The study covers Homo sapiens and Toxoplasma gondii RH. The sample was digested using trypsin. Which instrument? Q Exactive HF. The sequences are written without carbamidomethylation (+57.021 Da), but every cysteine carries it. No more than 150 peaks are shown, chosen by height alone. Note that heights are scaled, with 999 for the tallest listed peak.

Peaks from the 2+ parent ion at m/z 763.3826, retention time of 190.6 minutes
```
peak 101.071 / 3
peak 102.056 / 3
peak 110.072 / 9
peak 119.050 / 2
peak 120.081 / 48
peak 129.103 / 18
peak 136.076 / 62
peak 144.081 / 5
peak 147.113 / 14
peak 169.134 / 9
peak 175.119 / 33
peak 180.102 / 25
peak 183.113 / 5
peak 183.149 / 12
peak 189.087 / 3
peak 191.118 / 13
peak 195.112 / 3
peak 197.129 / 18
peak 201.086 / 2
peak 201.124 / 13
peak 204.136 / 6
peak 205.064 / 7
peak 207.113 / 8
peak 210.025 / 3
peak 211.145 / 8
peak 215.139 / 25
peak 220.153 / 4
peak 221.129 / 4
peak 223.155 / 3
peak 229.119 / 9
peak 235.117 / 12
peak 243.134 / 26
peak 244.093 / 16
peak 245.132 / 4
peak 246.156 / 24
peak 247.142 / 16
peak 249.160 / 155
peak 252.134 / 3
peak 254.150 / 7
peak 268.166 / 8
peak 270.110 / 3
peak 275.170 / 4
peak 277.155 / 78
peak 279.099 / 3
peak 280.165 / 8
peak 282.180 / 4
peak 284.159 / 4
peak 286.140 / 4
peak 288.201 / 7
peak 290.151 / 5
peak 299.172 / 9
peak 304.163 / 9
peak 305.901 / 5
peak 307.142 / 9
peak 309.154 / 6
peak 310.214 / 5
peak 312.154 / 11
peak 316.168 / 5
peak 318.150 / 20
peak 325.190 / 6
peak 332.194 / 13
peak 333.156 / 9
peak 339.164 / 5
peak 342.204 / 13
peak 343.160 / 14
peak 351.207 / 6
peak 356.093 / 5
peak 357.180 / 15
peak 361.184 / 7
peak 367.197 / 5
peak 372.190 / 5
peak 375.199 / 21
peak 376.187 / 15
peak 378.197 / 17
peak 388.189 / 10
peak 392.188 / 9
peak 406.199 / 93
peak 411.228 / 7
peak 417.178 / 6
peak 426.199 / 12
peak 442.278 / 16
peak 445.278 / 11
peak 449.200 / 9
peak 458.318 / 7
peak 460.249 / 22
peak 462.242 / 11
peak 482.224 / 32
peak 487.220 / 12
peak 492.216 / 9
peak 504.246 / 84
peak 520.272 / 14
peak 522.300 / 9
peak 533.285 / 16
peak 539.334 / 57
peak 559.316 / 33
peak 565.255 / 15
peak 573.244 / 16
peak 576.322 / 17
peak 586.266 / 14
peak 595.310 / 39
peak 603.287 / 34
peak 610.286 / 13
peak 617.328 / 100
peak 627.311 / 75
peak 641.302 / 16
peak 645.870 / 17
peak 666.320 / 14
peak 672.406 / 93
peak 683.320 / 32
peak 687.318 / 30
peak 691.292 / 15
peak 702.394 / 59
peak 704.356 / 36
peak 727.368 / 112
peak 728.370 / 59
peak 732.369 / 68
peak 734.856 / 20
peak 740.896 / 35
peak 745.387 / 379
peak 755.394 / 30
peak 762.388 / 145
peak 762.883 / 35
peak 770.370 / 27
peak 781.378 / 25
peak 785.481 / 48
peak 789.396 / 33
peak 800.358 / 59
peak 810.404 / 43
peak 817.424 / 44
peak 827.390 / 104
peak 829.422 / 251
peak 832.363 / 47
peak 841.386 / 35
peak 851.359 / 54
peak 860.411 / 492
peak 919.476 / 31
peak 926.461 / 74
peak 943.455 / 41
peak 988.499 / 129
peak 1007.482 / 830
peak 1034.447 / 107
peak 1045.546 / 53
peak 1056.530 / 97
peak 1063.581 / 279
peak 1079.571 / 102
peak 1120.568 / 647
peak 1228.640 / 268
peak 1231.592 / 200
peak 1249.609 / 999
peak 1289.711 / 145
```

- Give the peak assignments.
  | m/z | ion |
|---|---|
| 175.119 | y1 |
| 246.156 | y2 |
| 375.199 | y3 |
| 504.246 | y4 |
| 617.328 | y5 |
| 745.387 | y6 |
| 860.411 | y7 |
| 1007.482 | y8 |
| 1120.568 | y9 |
| 1249.609 | y10 |
| 277.155 | b2 |
| 406.199 | b3 |
| 781.378 | b6 |
| 487.220 | y4-NH3 |
| 1231.592 | y10-H2O |
| 388.189 | b3-H2O |
| 249.160 | a2 |
| 201.086 | internal-EA |
| 215.139 | internal-IE-CO |
| 243.134 | internal-IE |
| 244.093 | internal-DQ |
| 357.180 | internal-DQI |
| 376.187 | internal-LFD |
| 101.071 | immonium Q |
| 102.056 | immonium E |
| 120.081 | immonium F |
| 136.076 | immonium Y |

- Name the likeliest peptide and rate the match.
  YIELFDQIEEAR
ID confidence: 0.99
Next best: none

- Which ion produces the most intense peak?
  m/z 1249.609 is identified as y10, representing the last 10 residues (ELFDQIEEAR), charge 1+.

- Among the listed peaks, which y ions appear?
  y1, y2, y3, y4, y5, y6, y7, y8, y9 and y10.